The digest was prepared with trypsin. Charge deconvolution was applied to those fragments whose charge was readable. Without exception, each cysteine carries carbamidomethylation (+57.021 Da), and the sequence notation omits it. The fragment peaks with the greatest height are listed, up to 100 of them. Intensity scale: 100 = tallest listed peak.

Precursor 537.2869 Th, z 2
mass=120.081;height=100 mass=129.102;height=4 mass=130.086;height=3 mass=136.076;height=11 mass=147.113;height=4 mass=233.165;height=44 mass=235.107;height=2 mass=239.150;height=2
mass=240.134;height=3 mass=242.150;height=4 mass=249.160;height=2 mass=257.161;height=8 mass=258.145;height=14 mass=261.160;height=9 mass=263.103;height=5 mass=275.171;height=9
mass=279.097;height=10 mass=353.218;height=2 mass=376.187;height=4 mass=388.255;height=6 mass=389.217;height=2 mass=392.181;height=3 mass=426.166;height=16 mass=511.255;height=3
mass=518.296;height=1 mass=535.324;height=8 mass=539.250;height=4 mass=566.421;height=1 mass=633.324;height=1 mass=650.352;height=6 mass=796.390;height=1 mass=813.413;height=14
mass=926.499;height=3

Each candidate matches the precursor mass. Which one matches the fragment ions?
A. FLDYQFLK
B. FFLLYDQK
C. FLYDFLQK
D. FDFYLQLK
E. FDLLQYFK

C, peptide FLYDFLQK. Compare the matched b and y ions: 7 for A, 3 for B, 9 for C, 4 for D and 4 for E.

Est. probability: 0.99
Fragment assignments:
- imm. F, 120.081
- y1-H2O, 129.102
- y1-NH3, 130.086
- imm. Y, 136.076
- y1, 147.113
- a2, 233.165
- DF-CO internal, 235.107
- LQ internal, 242.150
- y2-H2O, 257.161
- y2-NH3, 258.145
- b2, 261.160
- DF internal, 263.103
- y2, 275.171
- YD internal, 279.097
- DFL internal, 376.187
- y3, 388.255
- FLQ internal, 389.217
- LYD internal, 392.181
- YDF internal, 426.166
- a4, 511.255
- y4-NH3, 518.296
- y4, 535.324
- b4, 539.250
- y5-NH3, 633.324
- y5, 650.352
- y6-NH3, 796.390
- y6, 813.413
- y7, 926.499